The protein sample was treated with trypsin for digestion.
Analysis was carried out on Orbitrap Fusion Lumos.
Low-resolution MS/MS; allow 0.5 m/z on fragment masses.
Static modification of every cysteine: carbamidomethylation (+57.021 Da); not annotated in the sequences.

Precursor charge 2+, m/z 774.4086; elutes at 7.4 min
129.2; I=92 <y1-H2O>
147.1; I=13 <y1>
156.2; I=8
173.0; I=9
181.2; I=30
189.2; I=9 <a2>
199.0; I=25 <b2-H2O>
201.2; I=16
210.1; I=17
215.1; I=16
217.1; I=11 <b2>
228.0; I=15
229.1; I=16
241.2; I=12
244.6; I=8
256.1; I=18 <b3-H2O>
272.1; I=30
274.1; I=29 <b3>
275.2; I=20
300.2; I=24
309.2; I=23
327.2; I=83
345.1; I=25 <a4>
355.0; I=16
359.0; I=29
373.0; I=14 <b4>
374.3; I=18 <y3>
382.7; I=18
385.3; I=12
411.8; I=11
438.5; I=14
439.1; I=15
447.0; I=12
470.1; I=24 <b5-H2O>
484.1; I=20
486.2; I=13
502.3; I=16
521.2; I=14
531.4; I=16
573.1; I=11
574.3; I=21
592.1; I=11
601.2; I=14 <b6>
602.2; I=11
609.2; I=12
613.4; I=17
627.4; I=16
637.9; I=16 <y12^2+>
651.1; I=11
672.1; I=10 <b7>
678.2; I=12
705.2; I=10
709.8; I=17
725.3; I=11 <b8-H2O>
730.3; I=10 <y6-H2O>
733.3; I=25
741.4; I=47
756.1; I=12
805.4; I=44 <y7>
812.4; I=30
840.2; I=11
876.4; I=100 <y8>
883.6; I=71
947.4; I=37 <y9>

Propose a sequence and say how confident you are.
{"ESGVDIAAGNM(ox)LVKK": "99%"}

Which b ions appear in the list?
b2, b3, b4, b6 and b7.